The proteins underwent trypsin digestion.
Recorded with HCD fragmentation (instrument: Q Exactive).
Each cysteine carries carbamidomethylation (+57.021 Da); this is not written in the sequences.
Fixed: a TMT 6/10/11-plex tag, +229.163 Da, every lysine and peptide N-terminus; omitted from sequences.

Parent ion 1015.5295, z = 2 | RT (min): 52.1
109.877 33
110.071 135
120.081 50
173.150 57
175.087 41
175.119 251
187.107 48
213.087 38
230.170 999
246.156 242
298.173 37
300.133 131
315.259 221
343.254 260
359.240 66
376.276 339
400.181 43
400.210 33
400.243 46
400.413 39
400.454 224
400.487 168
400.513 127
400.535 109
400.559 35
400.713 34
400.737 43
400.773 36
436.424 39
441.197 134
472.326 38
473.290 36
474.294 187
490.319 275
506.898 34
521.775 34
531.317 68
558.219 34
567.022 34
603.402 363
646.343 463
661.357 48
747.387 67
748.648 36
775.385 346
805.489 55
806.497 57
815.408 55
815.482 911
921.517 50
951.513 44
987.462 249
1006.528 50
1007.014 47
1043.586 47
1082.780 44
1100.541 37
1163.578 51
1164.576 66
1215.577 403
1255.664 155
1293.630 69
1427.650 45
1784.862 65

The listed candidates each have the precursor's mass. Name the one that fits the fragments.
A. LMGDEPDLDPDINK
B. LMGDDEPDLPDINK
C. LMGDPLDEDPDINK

Candidate A. b and y ions with a match: 15 for A, 12 for B and 11 for C.

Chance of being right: 0.99
What each peak is: {"y1": 376.276, "y2": 490.319, "y3": 603.402, "y5": 815.482, "y7": 1043.586, "y9": 1255.664, "b1": 343.254, "b2": 474.294, "b3": 531.317, "b4": 646.343, "b5": 775.385, "b7": 987.462, "b8": 1100.541, "b9": 1215.577, "b11": 1427.650, "y2-NH3": 473.290, "a1": 315.259, "a5": 747.387, "prec-H2O^2+": 1006.528, "prec-NH3^2+": 1007.014, "int. PD": 213.087, "int. PDLD": 441.197, "cleaved tag": 230.170}